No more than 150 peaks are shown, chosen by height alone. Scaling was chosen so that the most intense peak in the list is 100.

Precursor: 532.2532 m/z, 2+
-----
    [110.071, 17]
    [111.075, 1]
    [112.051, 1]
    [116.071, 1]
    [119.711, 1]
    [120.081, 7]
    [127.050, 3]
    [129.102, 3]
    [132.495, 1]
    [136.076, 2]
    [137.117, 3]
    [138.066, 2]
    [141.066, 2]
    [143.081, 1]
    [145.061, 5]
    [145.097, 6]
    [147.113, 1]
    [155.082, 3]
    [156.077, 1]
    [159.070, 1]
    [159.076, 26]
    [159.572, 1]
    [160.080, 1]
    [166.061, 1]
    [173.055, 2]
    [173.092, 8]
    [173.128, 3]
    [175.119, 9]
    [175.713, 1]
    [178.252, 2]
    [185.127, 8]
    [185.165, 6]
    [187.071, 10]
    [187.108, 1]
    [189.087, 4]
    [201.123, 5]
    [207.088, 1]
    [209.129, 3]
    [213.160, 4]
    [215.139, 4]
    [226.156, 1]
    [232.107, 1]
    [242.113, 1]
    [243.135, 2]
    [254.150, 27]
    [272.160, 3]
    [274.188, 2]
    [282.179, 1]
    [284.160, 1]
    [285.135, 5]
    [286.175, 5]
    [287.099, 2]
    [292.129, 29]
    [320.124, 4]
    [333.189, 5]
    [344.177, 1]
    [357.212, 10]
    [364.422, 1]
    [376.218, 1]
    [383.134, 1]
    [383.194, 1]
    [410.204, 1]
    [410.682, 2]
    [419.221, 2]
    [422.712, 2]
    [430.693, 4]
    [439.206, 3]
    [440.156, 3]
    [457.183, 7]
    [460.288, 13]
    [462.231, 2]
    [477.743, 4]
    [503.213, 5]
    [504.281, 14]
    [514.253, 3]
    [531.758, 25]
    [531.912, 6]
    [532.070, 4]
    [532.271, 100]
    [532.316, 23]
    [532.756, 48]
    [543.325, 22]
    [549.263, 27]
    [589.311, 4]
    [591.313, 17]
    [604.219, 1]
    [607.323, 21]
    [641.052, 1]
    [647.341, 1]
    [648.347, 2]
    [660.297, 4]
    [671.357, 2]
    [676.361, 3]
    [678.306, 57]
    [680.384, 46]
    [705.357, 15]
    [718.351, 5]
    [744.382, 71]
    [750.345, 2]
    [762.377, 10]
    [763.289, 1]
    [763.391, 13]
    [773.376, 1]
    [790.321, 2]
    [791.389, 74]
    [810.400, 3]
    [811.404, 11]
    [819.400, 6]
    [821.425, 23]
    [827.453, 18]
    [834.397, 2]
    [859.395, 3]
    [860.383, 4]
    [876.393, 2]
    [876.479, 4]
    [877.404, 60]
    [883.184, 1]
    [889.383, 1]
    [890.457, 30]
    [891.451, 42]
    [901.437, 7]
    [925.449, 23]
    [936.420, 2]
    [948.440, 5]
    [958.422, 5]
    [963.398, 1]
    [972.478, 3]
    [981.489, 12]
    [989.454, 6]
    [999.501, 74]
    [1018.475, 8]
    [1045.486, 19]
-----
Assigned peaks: y6 (744.382), y6-64 (680.384), y7 (891.451), a2 (292.129), y5-64 (543.325), y5 (607.323), y7-64 (827.453), imm(H) (110.071), y4 (460.288), y1 (175.119), b3 (457.183), imm(F) (120.081), SVV internal (286.175), a1 (145.061), y5-18 (589.311), b2 (320.124), b6 (790.321), y2 (274.188), b4 (604.219), b7 (889.383), imm(H) 13C (111.075)
Likeliest peptide: D(cam)FHM(ox)SVVR 60%; or (cam)-DFHM(ox)SVVR 25%
Positional isomers that this scan does not fully resolve.
Protein match: Programmed cell death protein 1 (PDCD1, Q15116)
Organism: Homo sapiens
Neutral mass: 1062.492 Da

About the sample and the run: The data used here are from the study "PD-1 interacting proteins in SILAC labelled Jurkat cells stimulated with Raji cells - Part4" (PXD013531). The origin of the sample is Homo sapiens. Sample details: strain: Jurkat T cells with heavy-labelled Raji B cells; material: PD-1-OST affinity-purified complexes from cell lysate; extract: Strep-Tactin affinity purification. Protein cleavage by trypsin. Instrument | Orbitrap Fusion Lumos. Charge deconvolution was applied to those fragments whose charge was readable.